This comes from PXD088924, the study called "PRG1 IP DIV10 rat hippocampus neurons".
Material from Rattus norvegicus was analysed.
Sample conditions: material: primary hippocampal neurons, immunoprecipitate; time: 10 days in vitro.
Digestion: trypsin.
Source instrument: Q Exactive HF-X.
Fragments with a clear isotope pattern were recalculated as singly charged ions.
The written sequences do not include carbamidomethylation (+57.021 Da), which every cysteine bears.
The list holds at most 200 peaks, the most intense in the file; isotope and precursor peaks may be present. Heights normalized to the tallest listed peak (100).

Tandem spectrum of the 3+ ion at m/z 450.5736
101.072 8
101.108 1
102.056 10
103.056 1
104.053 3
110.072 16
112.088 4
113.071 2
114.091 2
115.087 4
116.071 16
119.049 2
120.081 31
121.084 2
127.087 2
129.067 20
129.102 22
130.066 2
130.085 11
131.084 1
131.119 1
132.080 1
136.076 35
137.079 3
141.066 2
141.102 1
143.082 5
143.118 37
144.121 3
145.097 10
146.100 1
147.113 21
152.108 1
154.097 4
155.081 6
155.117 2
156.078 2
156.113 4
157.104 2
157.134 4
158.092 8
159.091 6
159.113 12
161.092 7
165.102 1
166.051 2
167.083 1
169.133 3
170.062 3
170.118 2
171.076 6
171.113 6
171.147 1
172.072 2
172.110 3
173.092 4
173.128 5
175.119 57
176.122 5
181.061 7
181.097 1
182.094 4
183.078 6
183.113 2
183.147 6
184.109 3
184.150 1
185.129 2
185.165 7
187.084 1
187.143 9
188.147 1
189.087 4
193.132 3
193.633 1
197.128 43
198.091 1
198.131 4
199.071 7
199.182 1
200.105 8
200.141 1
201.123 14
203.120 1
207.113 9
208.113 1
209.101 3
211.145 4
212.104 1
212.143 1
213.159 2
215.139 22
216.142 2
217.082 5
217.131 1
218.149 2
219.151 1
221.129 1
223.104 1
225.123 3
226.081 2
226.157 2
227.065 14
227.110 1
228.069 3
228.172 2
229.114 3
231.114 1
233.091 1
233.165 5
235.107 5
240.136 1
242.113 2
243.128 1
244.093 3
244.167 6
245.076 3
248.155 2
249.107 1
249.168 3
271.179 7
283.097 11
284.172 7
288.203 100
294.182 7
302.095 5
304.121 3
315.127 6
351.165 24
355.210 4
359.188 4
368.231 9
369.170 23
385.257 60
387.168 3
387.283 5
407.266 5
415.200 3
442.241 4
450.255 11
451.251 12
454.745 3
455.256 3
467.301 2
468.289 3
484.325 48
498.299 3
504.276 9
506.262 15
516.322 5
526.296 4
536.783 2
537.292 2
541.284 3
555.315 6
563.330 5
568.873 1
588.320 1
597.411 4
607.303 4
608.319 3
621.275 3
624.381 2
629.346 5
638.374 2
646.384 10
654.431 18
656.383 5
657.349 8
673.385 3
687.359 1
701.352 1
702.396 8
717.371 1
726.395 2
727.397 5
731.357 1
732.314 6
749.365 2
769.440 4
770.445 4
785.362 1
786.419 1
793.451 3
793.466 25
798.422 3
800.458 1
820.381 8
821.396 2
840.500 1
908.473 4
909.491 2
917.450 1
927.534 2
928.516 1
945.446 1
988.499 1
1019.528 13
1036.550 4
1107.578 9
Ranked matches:
1) STAYSALTSIAHK, fairly confident, 90%
PTMs: none; Formula: C59H96N16O20; Precursor error: +0.2 ppm; Explained intensity: 12%; Cleavages seen: 8 of 12; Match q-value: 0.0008; Measured neutral mass: 1348.699 Da; Order taken from the database: S1-T2, A3-Y4, A6-L7, T8-S9
Assigned peaks: imm. K (101.11) | imm. H (110.07) | y1-H2O+ (129.10) | y1-NH3+ (130.09) | imm. Y (136.08) | imm. Y 13C (137.08) | y1+ (147.11) | a2+ (161.09) | b2-H2O+ (171.08) | b2+ (189.09) | b3-H2O+ (242.11) | y2+ (284.17) | y3+ (355.21) | y9-H2O++ (455.26) | y4+ (468.29) | y10-NH3++ (537.29) | y6+ (656.38) | y8+ (840.50) | y9+ (927.53)